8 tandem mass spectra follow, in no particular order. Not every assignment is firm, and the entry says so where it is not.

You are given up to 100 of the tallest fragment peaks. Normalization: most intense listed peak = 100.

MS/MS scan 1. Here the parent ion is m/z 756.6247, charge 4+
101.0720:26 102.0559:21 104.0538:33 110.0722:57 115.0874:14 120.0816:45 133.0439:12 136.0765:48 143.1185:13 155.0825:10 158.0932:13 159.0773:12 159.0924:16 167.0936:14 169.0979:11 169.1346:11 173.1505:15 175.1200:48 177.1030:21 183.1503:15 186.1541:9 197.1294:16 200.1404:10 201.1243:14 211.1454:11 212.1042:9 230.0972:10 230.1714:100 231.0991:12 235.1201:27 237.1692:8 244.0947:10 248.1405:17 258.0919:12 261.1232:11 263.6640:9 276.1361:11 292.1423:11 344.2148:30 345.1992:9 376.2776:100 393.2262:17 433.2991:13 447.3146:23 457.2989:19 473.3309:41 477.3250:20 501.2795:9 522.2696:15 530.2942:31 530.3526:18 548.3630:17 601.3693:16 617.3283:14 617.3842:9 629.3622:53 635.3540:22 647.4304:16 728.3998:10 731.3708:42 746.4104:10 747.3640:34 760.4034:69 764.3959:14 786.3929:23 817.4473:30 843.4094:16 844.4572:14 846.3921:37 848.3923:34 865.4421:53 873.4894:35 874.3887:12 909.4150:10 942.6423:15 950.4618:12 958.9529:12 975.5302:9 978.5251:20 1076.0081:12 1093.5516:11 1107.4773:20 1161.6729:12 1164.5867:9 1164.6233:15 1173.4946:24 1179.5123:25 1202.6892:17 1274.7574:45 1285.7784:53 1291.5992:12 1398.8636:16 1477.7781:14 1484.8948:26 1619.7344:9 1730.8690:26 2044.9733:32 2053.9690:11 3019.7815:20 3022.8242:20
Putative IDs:
- [+229.1629]-NWVMIPHVTNH[+57.0215]DEADITELEAFR [50%]
- [+229.1629]-NWVMIPH[+57.0215]VTNHDEADITELEAFR [20%]
- anything else [30%]
Matched peaks, taking the likeliest candidate: 102.0559 = imm(E), 104.0538 = imm(M), 110.0722 = imm(H), 120.0816 = imm(F), 158.0932 = y(1)-NH3, 159.0924 = imm(W), 175.1200 = y(1), 230.1714 = whole tag, 344.2148 = b(1), 393.2262 = y(3), 522.2696 = y(4), 530.2942 = b(2), 601.3693 = a(3), 629.3622 = b(3), 635.3540 = y(5), 747.3640 = y(6)-NH3, 760.4034 = b(4), 764.3959 = y(6), 865.4421 = y(7), 873.4894 = b(5), 909.4150 = y(15) 2+, 950.4618 = b(22) 3+, 958.9529 = y(16) 2+, 978.5251 = y(8), 1076.0081 = y(18) 2+, 1093.5516 = y(9), 1164.5867 = y(10), 1730.8690 = b(12), 2053.9690 = y(17)

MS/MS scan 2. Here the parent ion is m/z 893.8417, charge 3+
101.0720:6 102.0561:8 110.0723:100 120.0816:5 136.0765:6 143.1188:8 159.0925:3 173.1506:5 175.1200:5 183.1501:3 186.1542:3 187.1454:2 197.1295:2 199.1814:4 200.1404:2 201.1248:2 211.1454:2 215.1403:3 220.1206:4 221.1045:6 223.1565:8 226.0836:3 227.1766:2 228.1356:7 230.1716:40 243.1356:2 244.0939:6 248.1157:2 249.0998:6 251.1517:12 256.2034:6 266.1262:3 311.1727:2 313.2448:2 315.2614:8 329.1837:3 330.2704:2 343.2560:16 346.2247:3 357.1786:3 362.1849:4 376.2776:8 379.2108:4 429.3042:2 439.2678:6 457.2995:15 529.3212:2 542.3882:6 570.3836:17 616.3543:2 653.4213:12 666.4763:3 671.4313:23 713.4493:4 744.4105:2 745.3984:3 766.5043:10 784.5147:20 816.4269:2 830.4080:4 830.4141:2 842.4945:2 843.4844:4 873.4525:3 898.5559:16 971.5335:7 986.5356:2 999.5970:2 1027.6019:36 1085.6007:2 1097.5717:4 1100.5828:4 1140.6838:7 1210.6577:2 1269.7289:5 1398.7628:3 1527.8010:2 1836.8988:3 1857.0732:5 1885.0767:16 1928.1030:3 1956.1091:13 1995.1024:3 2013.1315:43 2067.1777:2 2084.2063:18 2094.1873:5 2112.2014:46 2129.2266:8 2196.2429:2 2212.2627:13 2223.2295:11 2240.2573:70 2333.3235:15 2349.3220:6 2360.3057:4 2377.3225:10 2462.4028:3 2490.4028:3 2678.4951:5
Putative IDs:
- [+229.1629]-INITLNELEEEK[+229.1629]AGVQHLLG at M+1 [98%]
Intensity explained: 80%; From protein: Malate dehydrogenase (mdh, Q0K8F5); Organism: Cupriavidus necator
Matched peaks: 101.0720 = imm(Q), 102.0561 = imm(E), 110.0723 = imm(H), 187.1454 = int. IT-CO, 197.1295 = int. IT-H2O, 199.1814 = int. LL-CO, 200.1404 = int. NI-CO, 215.1403 = int. IT, 223.1565 = int. HL-CO, 226.0836 = int. NE-H2O, 227.1766 = int. LL, 228.1356 = int. NI, 230.1716 = whole tag, 243.1356 = int. EL, 244.0939 = int. NE, 251.1517 = int. HL, 266.1262 = int. QH, 311.1727 = int. NIT-H2O, 315.2614 = a(1), 329.1837 = int. NIT, 343.2560 = b(1), 357.1786 = int. LNE, 379.2108 = int. QHL, 429.3042 = a(2), 439.2678 = y(4), 457.2995 = b(2), 542.3882 = a(3), 570.3836 = b(3), 616.3543 = int. EEK[+229.1629], 653.4213 = b(4)-H2O, 671.4313 = b(4), 745.3984 = int. EEEK[+229.1629], 766.5043 = b(5)-H2O, 784.5147 = b(5), 898.5559 = b(6), 1027.6019 = b(7), 1140.6838 = b(8), 1269.7289 = b(9), 1398.7628 = b(10), 1857.0732 = a(12), 1885.0767 = b(12), 1956.1091 = b(13), 2013.1315 = b(14), 2084.2063 = a(15), 2094.1873 = b(15)-H2O, 2112.2014 = b(15), 2212.2627 = a(16), 2223.2295 = b(16)-NH3, 2240.2573 = b(16), 2349.3220 = a(17), 2360.3057 = b(17)-NH3, 2377.3225 = b(17), 2462.4028 = a(18), 2490.4028 = b(18)

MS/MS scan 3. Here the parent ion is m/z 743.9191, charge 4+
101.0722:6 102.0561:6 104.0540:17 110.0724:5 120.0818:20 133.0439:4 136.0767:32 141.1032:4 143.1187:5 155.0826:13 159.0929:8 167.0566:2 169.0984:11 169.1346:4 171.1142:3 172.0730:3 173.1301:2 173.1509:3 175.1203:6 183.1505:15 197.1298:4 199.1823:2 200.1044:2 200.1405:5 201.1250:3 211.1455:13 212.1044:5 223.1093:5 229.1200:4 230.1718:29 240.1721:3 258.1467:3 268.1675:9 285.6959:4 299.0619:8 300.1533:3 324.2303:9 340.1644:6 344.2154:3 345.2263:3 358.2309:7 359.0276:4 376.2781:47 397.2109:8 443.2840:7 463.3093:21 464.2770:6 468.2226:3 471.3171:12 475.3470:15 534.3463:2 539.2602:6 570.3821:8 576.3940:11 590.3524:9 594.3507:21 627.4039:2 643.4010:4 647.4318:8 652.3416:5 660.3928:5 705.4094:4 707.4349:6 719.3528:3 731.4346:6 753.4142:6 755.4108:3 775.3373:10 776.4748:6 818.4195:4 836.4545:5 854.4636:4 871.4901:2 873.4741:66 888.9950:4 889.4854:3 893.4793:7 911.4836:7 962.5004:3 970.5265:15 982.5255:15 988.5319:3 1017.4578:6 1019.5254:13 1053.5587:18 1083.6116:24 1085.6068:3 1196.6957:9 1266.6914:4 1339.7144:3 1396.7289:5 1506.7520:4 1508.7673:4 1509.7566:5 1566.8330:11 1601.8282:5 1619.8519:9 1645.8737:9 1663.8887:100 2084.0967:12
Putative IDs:
- [+229.1629]-QIVGDMPLLIPGIGAQGGDIEATVK[+229.1629] with a sodium ion in place of a proton (+21.982 Da); the site is not settled [90%]
From protein: Orotidine 5'-phosphate decarboxylase (pyrF, Q0K6Y9); Organism: Cupriavidus necator
Matched peaks: 101.0722 = imm(Q), 102.0561 = imm(E), 104.0540 = imm(M), 143.1187 = int. GI-CO, 155.0826 = int. PG, 171.1142 = int. GI, 173.1301 = int. TV-CO, 183.1505 = int. PL-CO, 200.1044 = int. AQ, 201.1250 = int. TV, 211.1455 = int. PL, 230.1718 = whole tag, 268.1675 = int. IPG, 324.2303 = int. PLL, 358.2309 = b(1), 376.2781 = y(1), 471.3171 = b(2), 475.3470 = y(2), 570.3821 = b(3), 576.3940 = y(3), 627.4039 = b(4), 647.4318 = y(4), 755.4108 = y(13) 2+, 776.4748 = y(5), 873.4741 = b(6), 888.9950 = y(16) 2+, 970.5265 = b(7), 1083.6116 = b(8), 1196.6957 = b(9), 1339.7144 = y(11), 1396.7289 = y(12), 1566.8330 = y(14), 1645.8737 = y(15)-H2O, 1663.8887 = y(15), 2084.0967 = b(19)

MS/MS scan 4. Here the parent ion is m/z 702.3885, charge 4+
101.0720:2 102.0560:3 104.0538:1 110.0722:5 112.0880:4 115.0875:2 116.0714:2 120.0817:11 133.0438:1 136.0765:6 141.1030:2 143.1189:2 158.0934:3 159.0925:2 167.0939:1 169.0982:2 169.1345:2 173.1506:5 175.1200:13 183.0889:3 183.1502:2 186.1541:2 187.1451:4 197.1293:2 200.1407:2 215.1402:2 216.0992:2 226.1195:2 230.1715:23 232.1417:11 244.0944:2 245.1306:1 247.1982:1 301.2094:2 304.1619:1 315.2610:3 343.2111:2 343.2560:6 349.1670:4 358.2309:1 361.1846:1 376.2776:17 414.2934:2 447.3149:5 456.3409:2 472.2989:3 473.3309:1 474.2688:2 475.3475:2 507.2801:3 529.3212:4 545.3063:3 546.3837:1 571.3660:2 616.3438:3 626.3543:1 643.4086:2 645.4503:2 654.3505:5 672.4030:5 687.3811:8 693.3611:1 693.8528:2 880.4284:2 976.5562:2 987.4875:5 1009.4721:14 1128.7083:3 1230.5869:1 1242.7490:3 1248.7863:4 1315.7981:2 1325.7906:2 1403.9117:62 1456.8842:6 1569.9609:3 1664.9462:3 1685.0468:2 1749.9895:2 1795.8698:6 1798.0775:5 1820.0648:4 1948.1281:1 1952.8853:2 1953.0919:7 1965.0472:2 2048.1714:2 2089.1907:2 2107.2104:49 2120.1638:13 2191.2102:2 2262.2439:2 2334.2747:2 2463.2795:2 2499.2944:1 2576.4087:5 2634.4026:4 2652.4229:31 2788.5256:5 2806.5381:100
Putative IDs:
- [+229.1629]-IEIGK[+229.1629]ENTIIIDGAGDAAAIEGR with a sodium ion in place of a proton (+21.982 Da) (unlocalised) [90%]
From protein: Chaperonin GroEL (groEL, Q0KDR7); Organism: Cupriavidus necator
Matched peaks: 102.0560 = imm(E), 112.0880 = imm(R-NH3), 158.0934 = y(1)-NH3, 175.1200 = y(1), 230.1715 = whole tag, 232.1417 = y(2), 315.2610 = a(1), 343.2560 = b(1), 361.1846 = y(3), 472.2989 = b(2), 474.2688 = y(4), 545.3063 = y(5), 616.3438 = y(6), 672.4030 = b(8) 2+, 687.3811 = y(7), 987.4875 = y(11), 1128.7083 = b(6), 1242.7490 = b(7), 1325.7906 = b(8)-H2O, 1456.8842 = b(9), 1569.9609 = b(10), 1820.0648 = b(12), 1948.1281 = b(14), 2120.1638 = b(16), 2191.2102 = b(17), 2262.2439 = b(18), 2806.5381 = precursor

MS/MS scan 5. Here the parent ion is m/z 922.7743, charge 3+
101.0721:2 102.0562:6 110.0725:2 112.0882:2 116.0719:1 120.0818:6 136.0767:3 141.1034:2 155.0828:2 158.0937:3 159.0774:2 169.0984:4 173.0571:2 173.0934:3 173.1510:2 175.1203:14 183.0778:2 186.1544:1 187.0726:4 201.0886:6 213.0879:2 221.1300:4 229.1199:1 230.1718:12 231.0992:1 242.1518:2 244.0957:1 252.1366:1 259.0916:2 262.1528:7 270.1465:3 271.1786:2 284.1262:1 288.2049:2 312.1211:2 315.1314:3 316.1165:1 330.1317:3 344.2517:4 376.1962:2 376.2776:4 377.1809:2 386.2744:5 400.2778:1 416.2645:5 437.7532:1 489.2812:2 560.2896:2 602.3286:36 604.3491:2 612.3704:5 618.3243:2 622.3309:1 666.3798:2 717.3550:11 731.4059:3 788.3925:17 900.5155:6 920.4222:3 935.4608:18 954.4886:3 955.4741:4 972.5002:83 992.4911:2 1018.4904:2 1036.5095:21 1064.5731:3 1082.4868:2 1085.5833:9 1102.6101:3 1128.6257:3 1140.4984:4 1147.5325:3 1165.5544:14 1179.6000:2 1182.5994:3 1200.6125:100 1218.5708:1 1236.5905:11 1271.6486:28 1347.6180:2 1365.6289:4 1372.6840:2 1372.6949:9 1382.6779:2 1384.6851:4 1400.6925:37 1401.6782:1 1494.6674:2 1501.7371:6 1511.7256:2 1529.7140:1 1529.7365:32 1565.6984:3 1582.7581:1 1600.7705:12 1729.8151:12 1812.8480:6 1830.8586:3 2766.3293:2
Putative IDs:
- [+229.1629]-RPEASSDIDAEEAETFADGEQLR at M+1 [99%]
Intensity explained: 86%; From protein: RNA polymerase sigma factor (rpoE1, Q0K8M5); Organism: Cupriavidus necator
Matched peaks: 101.0721 = imm(Q), 102.0562 = imm(E), 112.0882 = imm(R-NH3), 120.0818 = imm(F), 158.0937 = y(1)-NH3, 159.0774 = int. AS, 173.0571 = int. DG, 173.0934 = int. EA-CO, 175.1203 = y(1), 183.0778 = int. EA-H2O, 187.0726 = int. DA, 201.0886 = int. EA, 213.0879 = int. ET-H2O, 229.1199 = int. DI, 230.1718 = whole tag, 231.0992 = int. ET, 242.1518 = int. QL, 244.0957 = int. ADG, 259.0916 = int. EE, 271.1786 = y(2)-NH3, 288.2049 = y(2), 312.1211 = int. AEE-H2O, 315.1314 = int. GEQ, 316.1165 = int. DAE, 330.1317 = int. AEE, 386.2744 = b(1), 416.2645 = y(3), 602.3286 = y(5), 612.3704 = b(3), 666.3798 = b(4)-NH3, 717.3550 = y(6), 788.3925 = y(7), 935.4608 = y(8), 954.4886 = b(7)-H2O, 955.4741 = b(7)-NH3, 972.5002 = b(7), 1018.4904 = y(9)-H2O, 1036.5095 = y(9), 1085.5833 = b(8), 1147.5325 = y(10)-H2O, 1165.5544 = y(10), 1182.5994 = b(9)-H2O, 1200.6125 = b(9), 1218.5708 = y(11)-H2O, 1236.5905 = y(11), 1271.6486 = b(10), 1347.6180 = y(12)-H2O, 1365.6289 = y(12), 1372.6949 = a(11), 1382.6779 = b(11)-H2O, 1400.6925 = b(11), 1494.6674 = y(13), 1501.7371 = a(12), 1511.7256 = b(12)-H2O, 1529.7365 = b(12), 1582.7581 = b(13)-H2O, 1600.7705 = b(13), 1729.8151 = b(14), 1812.8480 = b(15)-H2O, 1830.8586 = b(15)

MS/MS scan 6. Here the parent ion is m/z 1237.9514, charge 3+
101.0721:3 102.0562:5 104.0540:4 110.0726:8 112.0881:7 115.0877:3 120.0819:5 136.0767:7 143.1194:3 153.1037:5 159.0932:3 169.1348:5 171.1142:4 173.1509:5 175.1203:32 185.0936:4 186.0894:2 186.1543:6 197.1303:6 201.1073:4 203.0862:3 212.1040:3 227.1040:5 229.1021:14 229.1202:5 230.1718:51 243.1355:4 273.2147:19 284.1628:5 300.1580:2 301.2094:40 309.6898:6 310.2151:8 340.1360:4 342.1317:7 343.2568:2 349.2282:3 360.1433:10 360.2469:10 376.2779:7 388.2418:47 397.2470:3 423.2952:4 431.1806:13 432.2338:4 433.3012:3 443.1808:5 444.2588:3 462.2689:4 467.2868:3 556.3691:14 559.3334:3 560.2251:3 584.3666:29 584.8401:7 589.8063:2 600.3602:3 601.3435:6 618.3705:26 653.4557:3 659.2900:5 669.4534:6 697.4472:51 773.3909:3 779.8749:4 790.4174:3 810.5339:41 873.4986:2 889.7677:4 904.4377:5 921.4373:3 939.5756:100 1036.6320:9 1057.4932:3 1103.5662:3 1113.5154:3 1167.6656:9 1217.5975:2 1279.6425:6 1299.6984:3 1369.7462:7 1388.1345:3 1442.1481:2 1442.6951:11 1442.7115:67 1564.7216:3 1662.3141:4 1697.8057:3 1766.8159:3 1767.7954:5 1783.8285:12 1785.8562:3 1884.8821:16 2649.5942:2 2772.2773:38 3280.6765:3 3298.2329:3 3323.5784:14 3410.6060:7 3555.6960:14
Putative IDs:
- [+229.1629]-ASPVLLEPMMAVEVETPEDYTGTVMGDLSSRR at M+2 [99%]
Intensity explained: 78%; From protein: Elongation factor G (fusA, Q0K611); Organism: Cupriavidus necator
Matched peaks: 102.0562 = imm(E), 104.0540 = imm(M), 112.0881 = imm(R-NH3), 136.0767 = imm(Y), 143.1194 = int. AV-CO, 169.1348 = int. PV-CO, 171.1142 = int. AV, 175.1203 = y(1), 185.0936 = int. SP, 197.1303 = int. PV, 201.1073 = int. PM-CO, 203.0862 = int. MA, 227.1040 = int. EP, 229.1021 = int. PM, 229.1202 = int. VE, 230.1718 = whole tag, 243.1355 = int. LE, 273.2147 = a(1), 284.1628 = int. SPV, 300.1580 = int. AVE, 301.2094 = b(1), 309.6898 = y(5) 2+, 310.2151 = int. PVL, 342.1317 = int. PED, 360.1433 = int. PMM, 360.2469 = a(2), 388.2418 = b(2), 397.2470 = int. SPVL, 423.2952 = int. PVLL, 431.1806 = int. PMMA, 443.1808 = int. TPED, 444.2588 = int. LSSR, 467.2868 = b(3)-H2O, 556.3691 = a(4), 584.3666 = b(4), 589.8063 = y(11) 2+, 600.3602 = y(5)-H2O, 601.3435 = y(5)-NH3, 618.3705 = y(5), 659.2900 = int. PMMAVE, 669.4534 = a(5), 697.4472 = b(5), 773.3909 = y(7)-NH3, 790.4174 = y(7), 810.5339 = b(6), 904.4377 = y(8)-NH3, 939.5756 = b(7), 1036.6320 = b(8), 1103.5662 = y(10)-H2O, 1167.6656 = b(9), 1279.6425 = y(12), 1369.7462 = b(11), 1442.1481 = y(26)-NH3 2+, 1442.7115 = y(13), 1766.8159 = y(16)-NH3, 1783.8285 = y(16), 1884.8821 = y(17)

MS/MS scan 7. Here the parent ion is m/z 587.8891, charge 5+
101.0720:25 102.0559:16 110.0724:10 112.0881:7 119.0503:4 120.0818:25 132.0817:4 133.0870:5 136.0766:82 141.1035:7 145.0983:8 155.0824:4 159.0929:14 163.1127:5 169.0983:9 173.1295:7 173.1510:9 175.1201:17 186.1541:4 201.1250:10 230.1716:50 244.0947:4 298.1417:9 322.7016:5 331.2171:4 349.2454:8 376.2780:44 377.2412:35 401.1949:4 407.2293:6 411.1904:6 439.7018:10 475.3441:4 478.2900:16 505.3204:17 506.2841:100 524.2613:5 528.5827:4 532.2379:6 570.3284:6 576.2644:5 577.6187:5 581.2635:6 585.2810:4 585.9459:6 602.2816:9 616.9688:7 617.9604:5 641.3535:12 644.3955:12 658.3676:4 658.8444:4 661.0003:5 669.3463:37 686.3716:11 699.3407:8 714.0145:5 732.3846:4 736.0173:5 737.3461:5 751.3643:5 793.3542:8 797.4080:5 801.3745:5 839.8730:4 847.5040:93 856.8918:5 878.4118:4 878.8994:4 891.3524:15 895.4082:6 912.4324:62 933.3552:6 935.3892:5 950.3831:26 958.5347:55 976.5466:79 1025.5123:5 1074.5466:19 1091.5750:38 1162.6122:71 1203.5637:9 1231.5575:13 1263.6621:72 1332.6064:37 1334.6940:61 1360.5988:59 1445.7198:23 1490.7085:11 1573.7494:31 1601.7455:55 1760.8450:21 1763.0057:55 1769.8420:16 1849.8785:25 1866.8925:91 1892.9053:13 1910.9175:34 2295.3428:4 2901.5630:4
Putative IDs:
- [+229.1629]-FEYQDIPAELQATADEWREK[+229.1629], carrying a calcium ion in place of two protons (+37.947 Da) at an undetermined site [90%]
From protein: Elongation factor G (fusA, Q0K611); Organism: Cupriavidus necator
Matched peaks: 101.0720 = imm(Q), 102.0559 = imm(E), 112.0881 = imm(R-NH3), 120.0818 = imm(F), 136.0766 = imm(Y), 141.1035 = int. PA-CO, 159.0929 = imm(W), 169.0983 = int. PA, 230.1716 = whole tag, 244.0947 = int. QD, 322.7016 = y(3)-NH3 2+, 331.2171 = y(3) 2+, 349.2454 = a(1), 376.2780 = y(1), 377.2412 = b(1), 478.2900 = a(2), 505.3204 = y(2), 506.2841 = b(2), 641.3535 = a(3), 644.3955 = y(3)-NH3, 658.8444 = y(9)-H2O 2+, 669.3463 = b(3), 797.4080 = b(4), 847.5040 = y(4), 895.4082 = b(5)-NH3, 912.4324 = b(5), 958.5347 = y(5)-H2O, 976.5466 = y(5), 1025.5123 = b(6), 1074.5466 = y(6)-NH3, 1091.5750 = y(6), 1162.6122 = y(7), 1263.6621 = y(8), 1332.6064 = a(9), 1334.6940 = y(9), 1360.5988 = b(9), 1445.7198 = y(10)-NH3, 1573.7494 = a(11), 1601.7455 = b(11), 1892.9053 = y(14)-H2O, 1910.9175 = y(14)

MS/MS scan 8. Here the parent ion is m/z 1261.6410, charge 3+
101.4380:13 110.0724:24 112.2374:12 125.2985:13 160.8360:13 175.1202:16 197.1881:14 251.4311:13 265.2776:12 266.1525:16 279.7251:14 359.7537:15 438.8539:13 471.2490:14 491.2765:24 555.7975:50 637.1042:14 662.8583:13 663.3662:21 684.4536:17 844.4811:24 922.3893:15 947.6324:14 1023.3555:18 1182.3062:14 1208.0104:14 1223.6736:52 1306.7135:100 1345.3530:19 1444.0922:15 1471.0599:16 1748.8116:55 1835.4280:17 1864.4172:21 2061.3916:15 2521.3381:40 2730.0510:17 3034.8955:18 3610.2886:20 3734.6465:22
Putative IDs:
- [+229.1629]-IEVLC[+57.0215]HELTVLNPSVTPPFQLDDDN[+0.9840]LSETTR [65%]
- [+229.1629]-IEVLC[+57.0215]HELTVLNPSVTPPFQ[+0.9840]LDDDNLSETTR [20%]
- anything else [15%]
From protein: Aspartate--tRNA(Asp/Asn) ligase (aspS, Q0KEG8); Organism: Cupriavidus necator
Matched peaks, taking the likeliest candidate: 110.0724 = imm(H), 175.1202 = y(1), 491.2765 = b(6) 2+, 555.7975 = b(7) 2+, 662.8583 = b(9) 2+, 684.4536 = b(4), 844.4811 = b(5), 1223.6736 = b(8), 1306.7135 = b(9)-H2O, 1748.8116 = y(15)

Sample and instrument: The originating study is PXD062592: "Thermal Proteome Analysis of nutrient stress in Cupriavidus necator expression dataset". The analysed material came from Cupriavidus necator H16. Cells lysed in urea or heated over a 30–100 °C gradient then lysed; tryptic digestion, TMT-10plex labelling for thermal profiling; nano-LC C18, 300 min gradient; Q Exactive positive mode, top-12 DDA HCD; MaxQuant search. Proteins were digested with trypsin. Mass spectrometer: Q Exactive. These are deconvoluted peaks, so an ion of higher charge, the precursor included, can appear at its 1+ m/z.